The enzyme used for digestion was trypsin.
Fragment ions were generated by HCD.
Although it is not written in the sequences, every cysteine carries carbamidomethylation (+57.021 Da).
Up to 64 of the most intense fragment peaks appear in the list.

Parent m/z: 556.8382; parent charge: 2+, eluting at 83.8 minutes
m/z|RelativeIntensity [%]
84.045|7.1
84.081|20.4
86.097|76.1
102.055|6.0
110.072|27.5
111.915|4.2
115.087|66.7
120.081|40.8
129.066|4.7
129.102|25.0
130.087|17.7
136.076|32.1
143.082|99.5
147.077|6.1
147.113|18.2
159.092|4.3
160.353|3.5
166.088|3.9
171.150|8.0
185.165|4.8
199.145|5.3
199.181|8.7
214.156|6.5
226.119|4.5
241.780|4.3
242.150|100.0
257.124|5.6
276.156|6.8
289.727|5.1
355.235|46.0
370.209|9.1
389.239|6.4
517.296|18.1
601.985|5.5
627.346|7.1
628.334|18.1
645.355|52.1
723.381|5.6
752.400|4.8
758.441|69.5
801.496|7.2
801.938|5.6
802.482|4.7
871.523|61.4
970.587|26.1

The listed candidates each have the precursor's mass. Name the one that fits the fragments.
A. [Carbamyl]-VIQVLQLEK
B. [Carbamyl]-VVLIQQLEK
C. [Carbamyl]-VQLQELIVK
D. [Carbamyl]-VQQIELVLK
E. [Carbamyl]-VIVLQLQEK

Choice B, [Carbamyl]-VVLIQQLEK.

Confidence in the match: firm, 99%
Fragment matches:
immonium E-H2O 84.045
immonium K-NH3 84.081
immonium L/I 86.097
immonium E 102.055
a1+ 115.087
y1-H2O+ 129.102
y1-NH3+ 130.087
b1+ 143.082
y1+ 147.113
a2+ 214.156
b2+ 242.150
int QQ 257.124
y2+ 276.156
b3+ 355.235
int IQQ 370.209
y3+ 389.239
y4+ 517.296
y5-H2O+ 627.346
y5-NH3+ 628.334
y5+ 645.355
y6+ 758.441
y7+ 871.523
y8+ 970.587